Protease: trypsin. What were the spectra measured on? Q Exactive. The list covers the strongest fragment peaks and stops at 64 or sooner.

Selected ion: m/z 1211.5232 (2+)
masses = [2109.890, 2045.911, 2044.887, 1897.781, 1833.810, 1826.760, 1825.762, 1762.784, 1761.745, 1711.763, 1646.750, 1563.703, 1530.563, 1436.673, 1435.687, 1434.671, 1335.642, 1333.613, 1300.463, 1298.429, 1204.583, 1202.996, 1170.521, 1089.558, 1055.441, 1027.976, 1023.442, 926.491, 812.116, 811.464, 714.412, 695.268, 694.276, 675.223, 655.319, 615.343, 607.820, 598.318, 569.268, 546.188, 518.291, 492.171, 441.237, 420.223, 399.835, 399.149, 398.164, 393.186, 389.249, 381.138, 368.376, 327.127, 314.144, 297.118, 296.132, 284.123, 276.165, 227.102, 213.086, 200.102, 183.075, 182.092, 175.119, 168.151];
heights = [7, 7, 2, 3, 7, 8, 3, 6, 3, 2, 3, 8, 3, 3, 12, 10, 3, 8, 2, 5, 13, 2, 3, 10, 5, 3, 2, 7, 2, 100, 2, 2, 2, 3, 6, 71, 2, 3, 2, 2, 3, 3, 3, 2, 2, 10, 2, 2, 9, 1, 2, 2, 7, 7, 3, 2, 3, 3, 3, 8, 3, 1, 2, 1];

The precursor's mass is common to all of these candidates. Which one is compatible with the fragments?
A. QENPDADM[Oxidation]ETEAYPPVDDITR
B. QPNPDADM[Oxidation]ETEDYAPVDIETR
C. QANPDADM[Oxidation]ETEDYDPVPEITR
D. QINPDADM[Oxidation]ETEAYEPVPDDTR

Option: C; peptide: QANPDADM[Oxidation]ETEDYDPVPEITR. Ion types: b and y; matched: 3 for A, 3 for B, 16 for C and 2 for D.

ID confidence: 99%
Ions assigned: 175.119 y1 | 276.165 y2 | 389.249 y3 | 518.291 y4 | 615.343 y5 | 714.412 y6 | 811.464 y7 | 926.491 y8 | 1089.558 y9 | 1204.583 y10 | 1333.613 y11 | 1434.671 y12 | 1563.703 y13 | 1825.762 y15 | 200.102 b2 | 314.144 b3 | 598.318 y5-NH3 | 1646.750 y14-CH4SO | 2044.887 y18-CH4SO | 182.092 b2-H2O | 183.075 b2-NH3 | 296.132 b3-H2O | 297.118 b3-NH3 | 393.186 b4-H2O | 694.276 b7-H2O | 695.268 b7-NH3 | 1202.996 parent-NH3++ | 213.086 PD internal | 227.102 PE internal | 284.123 PDA internal | 327.127 NPD internal | 398.164 ANPD internal | 399.149 PDAD internal | 546.188 PDADM[Oxidation] internal | 675.223 PDADM[Oxidation]E internal